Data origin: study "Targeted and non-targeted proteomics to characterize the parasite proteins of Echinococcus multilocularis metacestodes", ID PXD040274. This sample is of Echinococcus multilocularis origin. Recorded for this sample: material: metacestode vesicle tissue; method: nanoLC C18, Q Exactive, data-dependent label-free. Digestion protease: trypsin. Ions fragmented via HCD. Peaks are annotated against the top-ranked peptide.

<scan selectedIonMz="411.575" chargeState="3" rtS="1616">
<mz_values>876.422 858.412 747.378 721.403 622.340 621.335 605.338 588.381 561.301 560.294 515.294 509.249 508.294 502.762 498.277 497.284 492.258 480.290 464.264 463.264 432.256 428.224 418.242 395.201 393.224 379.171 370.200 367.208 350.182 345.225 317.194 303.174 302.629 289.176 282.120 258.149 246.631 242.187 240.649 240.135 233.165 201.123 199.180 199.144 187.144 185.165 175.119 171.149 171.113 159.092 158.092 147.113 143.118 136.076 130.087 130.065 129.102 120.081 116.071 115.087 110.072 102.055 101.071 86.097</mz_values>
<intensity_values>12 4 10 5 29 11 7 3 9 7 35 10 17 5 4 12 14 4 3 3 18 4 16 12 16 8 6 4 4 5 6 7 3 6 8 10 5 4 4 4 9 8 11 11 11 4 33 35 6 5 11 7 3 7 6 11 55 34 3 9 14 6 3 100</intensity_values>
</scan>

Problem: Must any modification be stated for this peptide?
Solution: None to report.

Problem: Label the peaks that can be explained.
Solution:
| m/z | ion |
|---|---|
| 175.119 | y1+ |
| 317.194 | y3+ |
| 418.242 | y4+ |
| 515.294 | y5+ |
| 258.149 | y5++ |
| 282.120 | b3+ |
| 395.201 | b4+ |
| 508.294 | b5+ |
| 605.338 | b6+ |
| 303.174 | b6++ |
| 158.092 | y1-NH3+ |
| 497.284 | y5-H2O+ |
| 367.208 | a4+ |
| 480.290 | a5+ |
| 86.097 | Imm-L/I |
| 110.072 | Imm-H |

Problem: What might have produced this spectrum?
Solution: SGHLLPLPTAAR, probability 99%

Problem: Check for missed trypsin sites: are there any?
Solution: None present.

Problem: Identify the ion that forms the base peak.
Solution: m/z 86.097 corresponds to Imm-L/I, i.e. the immonium ion of leucine or isoleucine.

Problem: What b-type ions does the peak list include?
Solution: b3, b4, b5 and b6.